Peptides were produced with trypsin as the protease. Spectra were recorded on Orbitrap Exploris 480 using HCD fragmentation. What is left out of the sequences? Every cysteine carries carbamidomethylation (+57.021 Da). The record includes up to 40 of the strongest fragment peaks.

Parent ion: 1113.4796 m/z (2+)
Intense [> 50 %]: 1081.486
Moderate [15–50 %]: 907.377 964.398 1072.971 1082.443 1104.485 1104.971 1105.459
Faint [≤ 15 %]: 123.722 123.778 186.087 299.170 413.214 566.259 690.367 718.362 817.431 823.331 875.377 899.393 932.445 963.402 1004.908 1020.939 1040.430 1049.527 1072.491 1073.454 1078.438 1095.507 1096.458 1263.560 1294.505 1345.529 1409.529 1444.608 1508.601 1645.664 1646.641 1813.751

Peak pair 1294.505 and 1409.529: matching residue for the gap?
The residue matching the gap of 115.024 is aspartate (D), residue mass 115.027.

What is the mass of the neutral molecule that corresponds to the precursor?
With 1.00728 as the proton mass, (m/z − 1.00728) × 2 = 2224.945 Da.

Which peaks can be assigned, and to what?
y5 = 566.26, y8 +HME = 963.40, y9 +D = 1078.44, y11 +SE = 1294.51, y12 +D = 1409.53, y13 +V = 1508.60, y14 +H = 1645.66, y14++ = 823.33, y16 +PA = 1813.75, y16++ = 907.38, y17++ +N = 964.40, y18++ +I = 1020.94, b2 +AN = 186.09, b3 +I = 299.17, b4 +N = 413.21, b7 +PAH = 718.36, b8 +V = 817.43, b12 = 1263.56, b18++ = 1004.91, b19++ +A = 1040.43, y12-CH4SO = 1345.53, y13-CH4SO = 1444.61, y16-CH4SO++ = 875.38, a7 = 690.37, precursor-CH4SO++ = 1081.49, precursor-NH3++ = 1104.97

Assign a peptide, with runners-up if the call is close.
ANINPAHVDSEDHMESNM[Oxidation]AK
Match probability: 95%

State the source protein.
Elongation factor Ts (tsf, A0A415MTS2, Bacteroides intestinalis), residues 226 to 245.

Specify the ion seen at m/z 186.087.
m/z 186.087 corresponds to b2, i.e. the first 2 residues (AN), charge 1+.

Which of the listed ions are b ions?
b2, b3, b4, b7, b8, b12, b18 and b19.